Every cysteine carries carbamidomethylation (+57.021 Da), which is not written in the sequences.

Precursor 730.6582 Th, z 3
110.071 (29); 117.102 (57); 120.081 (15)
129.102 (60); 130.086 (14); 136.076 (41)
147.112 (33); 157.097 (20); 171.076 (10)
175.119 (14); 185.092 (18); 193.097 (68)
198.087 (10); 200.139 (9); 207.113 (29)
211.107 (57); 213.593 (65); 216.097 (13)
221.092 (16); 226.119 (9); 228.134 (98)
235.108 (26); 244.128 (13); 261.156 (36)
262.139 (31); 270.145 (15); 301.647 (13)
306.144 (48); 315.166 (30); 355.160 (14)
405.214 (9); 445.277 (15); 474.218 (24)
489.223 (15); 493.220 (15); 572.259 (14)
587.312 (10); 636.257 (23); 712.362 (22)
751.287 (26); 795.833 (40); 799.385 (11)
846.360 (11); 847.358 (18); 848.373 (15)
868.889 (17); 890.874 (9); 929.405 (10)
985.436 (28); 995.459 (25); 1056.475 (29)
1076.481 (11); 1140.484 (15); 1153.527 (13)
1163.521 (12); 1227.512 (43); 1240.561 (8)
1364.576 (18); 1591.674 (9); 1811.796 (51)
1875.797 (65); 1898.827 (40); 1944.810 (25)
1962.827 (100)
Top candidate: VQSPSTPEHSFEIDM(ox)GPCR
Confidence in the match: very high, 99%
Close rivals: -
Theoretical neutral mass: 2188.9518 Da | Error: +0.5 ppm | Share of listed intensity explained: 45% | Bond coverage: 11 of 18 | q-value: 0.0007 | Precursor neutral mass: 2188.953 Da
Marked peaks:
m/z 110.071: immonium H
m/z 120.081: immonium F
m/z 175.119: y1
m/z 200.139: a2
m/z 211.107: b2-NH3
m/z 228.134: b2
m/z 315.166: b3
m/z 489.223: y4
m/z 572.259: y5-CH4SO
m/z 636.257: y5
m/z 751.287: y6
m/z 795.833: y13++
m/z 846.360: y14++
m/z 929.405: y16-H2O++
m/z 1076.481: y9-CH4SO
m/z 1140.484: y9
m/z 1163.521: y10-CH4SO
m/z 1227.512: y10
m/z 1364.576: y11
m/z 1811.796: y16-CH4SO
m/z 1875.797: y16
m/z 1898.827: y17-CH4SO
m/z 1944.810: y17-H2O
m/z 1962.827: y17

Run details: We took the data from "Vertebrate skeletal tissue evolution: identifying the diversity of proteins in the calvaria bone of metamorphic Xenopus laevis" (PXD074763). The sample is from Xenopus laevis. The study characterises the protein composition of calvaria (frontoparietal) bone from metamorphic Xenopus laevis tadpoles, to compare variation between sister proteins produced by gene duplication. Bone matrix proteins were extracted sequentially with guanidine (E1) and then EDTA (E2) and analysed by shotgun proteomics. Sample conditions: material: calvaria bone (frontoparietal); time: stage NF60 (metamorphic tadpole). The enzyme used for digestion was trypsin. These spectra were measured on Q Exactive HF-X. Peaks come from MaxQuant's processed lists, in which most multiply charged fragments are given as 1+.